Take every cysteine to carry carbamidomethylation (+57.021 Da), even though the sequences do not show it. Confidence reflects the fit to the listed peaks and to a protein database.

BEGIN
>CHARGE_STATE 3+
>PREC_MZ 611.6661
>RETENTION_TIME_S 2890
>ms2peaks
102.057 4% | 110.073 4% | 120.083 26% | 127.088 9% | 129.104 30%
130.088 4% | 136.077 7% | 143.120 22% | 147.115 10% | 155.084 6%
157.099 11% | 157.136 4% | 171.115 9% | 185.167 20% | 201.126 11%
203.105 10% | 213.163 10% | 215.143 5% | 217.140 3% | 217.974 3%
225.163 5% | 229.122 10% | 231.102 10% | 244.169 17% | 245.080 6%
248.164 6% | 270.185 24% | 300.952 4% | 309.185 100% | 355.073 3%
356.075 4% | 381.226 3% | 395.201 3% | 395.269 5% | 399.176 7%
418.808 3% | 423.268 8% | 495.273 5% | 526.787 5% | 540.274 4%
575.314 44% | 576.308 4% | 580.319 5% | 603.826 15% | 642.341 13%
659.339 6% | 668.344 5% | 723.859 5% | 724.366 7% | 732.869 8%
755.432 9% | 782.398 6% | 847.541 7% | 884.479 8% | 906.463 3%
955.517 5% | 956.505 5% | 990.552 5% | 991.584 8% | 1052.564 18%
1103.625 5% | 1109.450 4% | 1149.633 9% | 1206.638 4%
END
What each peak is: 102.057 -> E immonium | 110.073 -> H immonium | 120.083 -> F immonium | 127.088 -> int(GP-CO) | 129.104 -> a2 | 130.088 -> y1-NH3 | 147.115 -> y1 | 155.084 -> int(GP) | 157.099 -> b2 | 185.167 -> int(VI-CO) | 201.126 -> int(VE-CO) | 213.163 -> int(VI) | 229.122 -> int(VE) | 244.169 -> y2 | 270.185 -> b3 | 381.226 -> y3 | 395.201 -> int(PPAE) | 495.273 -> y4 | 526.787 -> y9++ | 575.314 -> y10++ | 603.826 -> y11++ | 642.341 -> y5 | 659.339 -> y12-H2O++ | 668.344 -> y12++ | 723.859 -> y13-H2O++ | 724.366 -> y13-NH3++ | 732.869 -> y13++ | 755.432 -> y6 | 782.398 -> y14++ | 884.479 -> y7 | 955.517 -> y8 | 1052.564 -> y9 | 1149.633 -> y10 | 1206.638 -> y11
Best match: GVIVEEGPPAEIFNHPK - 0.99
Mods: none
Molecular formula: C84H129N21O25
Error: +16.1 ppm
Matched intensity: 58%
Bond coverage: 15 of 16
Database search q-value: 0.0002
From protein: Amino acid ABC transporter ATP-binding protein (RAK27_03910, A0AAW9JZP8)
Organism: Carnobacterium maltaromaticum
Order not shown by the fragments: G1-V2

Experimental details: Sample details: material: bacterial cells; medium: meat simulation medium; time: exponential growth phase. Digest: trypsin. Spectra were recorded on Q Exactive HF-X using HCD fragmentation.